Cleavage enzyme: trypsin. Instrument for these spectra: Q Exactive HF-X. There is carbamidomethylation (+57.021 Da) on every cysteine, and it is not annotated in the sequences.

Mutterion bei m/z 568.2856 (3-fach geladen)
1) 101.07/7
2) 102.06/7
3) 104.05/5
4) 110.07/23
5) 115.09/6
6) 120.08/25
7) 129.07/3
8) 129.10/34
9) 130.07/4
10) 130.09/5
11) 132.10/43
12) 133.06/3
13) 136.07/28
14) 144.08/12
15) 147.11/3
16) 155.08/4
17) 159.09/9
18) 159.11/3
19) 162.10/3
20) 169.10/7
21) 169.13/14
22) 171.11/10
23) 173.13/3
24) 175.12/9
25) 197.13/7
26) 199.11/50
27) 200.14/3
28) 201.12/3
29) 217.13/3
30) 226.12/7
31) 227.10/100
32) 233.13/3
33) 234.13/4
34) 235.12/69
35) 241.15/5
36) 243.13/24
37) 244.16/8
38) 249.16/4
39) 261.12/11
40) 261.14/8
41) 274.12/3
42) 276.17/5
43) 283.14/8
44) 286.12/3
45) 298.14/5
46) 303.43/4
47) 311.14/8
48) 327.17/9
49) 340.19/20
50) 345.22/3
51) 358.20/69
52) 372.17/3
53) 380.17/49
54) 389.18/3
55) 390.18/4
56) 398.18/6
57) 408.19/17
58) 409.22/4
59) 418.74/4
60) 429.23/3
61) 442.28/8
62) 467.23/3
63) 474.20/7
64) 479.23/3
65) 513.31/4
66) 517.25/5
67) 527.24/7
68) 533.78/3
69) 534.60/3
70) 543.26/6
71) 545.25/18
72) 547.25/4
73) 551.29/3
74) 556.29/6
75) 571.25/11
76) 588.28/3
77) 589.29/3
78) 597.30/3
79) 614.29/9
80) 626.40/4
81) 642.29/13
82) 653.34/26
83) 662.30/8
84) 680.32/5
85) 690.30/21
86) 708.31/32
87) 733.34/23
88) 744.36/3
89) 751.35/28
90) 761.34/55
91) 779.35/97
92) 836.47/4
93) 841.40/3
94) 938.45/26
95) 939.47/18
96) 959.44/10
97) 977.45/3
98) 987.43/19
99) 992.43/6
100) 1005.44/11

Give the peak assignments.
ion	m/z
y(1)	175.12
y(3)	409.22
y(4)	556.29
y(5)	653.34
y(5)(2+)	327.17
y(7)	841.40
y(8)	938.45
y(9)(2+)	533.78
y(13)(3+)	534.60
b(2)	199.11
y(12)-NH3(2+)	744.36
a(2)	171.11
Q immonium	101.07
M immonium	104.05
F immonium	120.08
Y immonium	136.07

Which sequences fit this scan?
TPQYFKPGMPFSFR
Estimated confidence: 99%
Other contenders: nothing close